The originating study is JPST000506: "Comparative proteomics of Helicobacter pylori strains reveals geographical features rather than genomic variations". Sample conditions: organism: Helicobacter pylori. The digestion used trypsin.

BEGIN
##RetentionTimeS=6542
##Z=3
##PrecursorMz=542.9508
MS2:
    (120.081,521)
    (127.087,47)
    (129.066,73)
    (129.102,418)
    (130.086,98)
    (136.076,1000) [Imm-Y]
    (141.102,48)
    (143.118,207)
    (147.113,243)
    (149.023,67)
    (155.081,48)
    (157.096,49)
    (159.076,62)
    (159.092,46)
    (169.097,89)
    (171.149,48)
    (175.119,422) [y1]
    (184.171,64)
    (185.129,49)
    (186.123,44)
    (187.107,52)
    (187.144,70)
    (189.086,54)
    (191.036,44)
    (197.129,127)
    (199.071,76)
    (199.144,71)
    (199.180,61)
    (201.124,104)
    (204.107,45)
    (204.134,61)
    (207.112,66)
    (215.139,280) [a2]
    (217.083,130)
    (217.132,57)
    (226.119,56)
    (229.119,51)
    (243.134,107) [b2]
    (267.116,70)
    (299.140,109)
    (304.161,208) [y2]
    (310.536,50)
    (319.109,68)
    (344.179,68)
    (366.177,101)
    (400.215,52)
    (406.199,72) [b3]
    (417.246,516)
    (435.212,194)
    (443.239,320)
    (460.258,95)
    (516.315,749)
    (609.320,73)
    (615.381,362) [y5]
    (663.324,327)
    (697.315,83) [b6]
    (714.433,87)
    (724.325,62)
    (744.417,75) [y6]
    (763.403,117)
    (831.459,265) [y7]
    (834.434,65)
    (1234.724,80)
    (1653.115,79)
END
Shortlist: {"ELYYAGVSEIVVER": "good, 90%", "ELYYAGVSEVIVER": "speculative, 5%"}
The order of two neighbouring residues is in doubt.
PTMs: none | Chemical formula: C74H115N17O24 | Calculated monoisotopic mass: 1625.8301 Da | Explained intensity: 30% | Cleavages seen: 8 of 13 | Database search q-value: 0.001 | Organism: Helicobacter pylori | Order taken from the database: E1-L2, Y4-G6, I10-V12